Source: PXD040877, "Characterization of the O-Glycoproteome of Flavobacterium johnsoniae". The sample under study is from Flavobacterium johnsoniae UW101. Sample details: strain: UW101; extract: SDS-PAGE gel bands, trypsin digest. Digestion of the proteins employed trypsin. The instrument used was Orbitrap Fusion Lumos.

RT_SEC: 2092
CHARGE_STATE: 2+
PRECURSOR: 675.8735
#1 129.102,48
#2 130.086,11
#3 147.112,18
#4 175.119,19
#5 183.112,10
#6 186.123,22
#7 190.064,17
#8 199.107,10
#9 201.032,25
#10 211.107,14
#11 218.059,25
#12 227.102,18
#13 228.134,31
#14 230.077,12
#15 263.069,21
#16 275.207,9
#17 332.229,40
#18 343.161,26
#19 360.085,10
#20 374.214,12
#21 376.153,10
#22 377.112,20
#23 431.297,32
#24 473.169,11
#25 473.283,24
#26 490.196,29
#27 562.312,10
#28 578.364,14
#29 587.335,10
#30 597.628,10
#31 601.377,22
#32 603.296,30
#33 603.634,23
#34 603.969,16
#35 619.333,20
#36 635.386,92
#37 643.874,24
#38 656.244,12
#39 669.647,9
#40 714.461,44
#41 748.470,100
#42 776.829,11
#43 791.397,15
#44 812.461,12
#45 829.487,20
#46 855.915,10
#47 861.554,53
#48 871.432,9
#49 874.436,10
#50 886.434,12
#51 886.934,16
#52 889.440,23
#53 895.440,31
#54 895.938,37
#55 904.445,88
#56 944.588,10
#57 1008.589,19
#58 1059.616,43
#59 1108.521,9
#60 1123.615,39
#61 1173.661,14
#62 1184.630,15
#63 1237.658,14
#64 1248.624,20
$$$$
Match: INDM(+15.99)ILGFVGKK
How sure: 0.99
Modifications: oxidation on M4 | Share of listed intensity explained: 51% | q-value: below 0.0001 | Organism: Flavobacterium johnsoniae | Residues the ladder does not order: none
Interpreted peaks:
- y_7+, 748.470
- y_6+, 635.386
- y_8+, 861.554
- y_1-H2O+, 129.102
- y_10-CH4SO+, 1059.616
- y_3+, 332.229
- y_10+, 1123.615
- y_4+, 431.297
- b_2+, 228.134
- b_4+, 490.196
- b_3+, 343.161
- p-CH4SO++, 643.874
- y_11++, 619.333
- internal NDM(+15.99), 377.112
- y_9+, 1008.589
- y_1+, 147.112
- y_11-CH4SO+, 1173.661
- y_11+, 1237.658
- b_2-NH3+, 211.107
- y_5+, 578.364
- y_1-NH3+, 130.086
- b_4-NH3+, 473.169
- internal DM(+15.99)I, 376.153
- y_9-CH4SO+, 944.588
- y_11-CH4SO++, 587.335
- y_10++, 562.312
- y_2+, 275.207